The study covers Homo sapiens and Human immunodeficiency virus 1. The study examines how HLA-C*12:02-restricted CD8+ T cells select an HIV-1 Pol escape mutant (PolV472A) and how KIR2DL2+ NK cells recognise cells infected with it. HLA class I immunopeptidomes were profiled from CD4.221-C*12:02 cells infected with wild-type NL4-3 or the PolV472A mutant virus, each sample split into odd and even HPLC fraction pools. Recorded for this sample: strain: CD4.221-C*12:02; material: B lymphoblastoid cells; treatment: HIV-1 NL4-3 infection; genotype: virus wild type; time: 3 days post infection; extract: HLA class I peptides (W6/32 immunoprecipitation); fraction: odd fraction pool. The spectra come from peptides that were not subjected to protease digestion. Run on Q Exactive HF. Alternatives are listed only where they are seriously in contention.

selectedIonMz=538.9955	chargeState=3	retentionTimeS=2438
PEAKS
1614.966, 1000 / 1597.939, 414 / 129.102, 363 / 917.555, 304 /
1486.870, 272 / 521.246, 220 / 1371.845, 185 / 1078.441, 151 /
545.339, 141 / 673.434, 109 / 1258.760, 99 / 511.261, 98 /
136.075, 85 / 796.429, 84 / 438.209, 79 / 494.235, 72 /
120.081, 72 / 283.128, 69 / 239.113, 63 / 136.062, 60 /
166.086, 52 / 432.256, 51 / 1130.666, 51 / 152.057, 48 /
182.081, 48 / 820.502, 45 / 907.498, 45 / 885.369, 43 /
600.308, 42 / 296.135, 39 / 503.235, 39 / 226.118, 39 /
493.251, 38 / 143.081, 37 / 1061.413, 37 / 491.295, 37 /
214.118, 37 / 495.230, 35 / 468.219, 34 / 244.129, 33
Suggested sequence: KDIKNVPFKIVRAS 99%
Monoisotopic mass: 1613.9617 Da
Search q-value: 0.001
Organism: Homo sapiens
Observed mass: 1613.965 Da
Ions assigned: 1614.966 precursor | 917.555 y8 | 1486.870 y13 | 1371.845 y12 | 545.339 y5 | 673.434 y6 | 1258.760 y11 | 120.081 F immonium | 432.256 y4 | 1130.666 y10 | 820.502 y7 | 226.118 b2-18 | 244.129 b2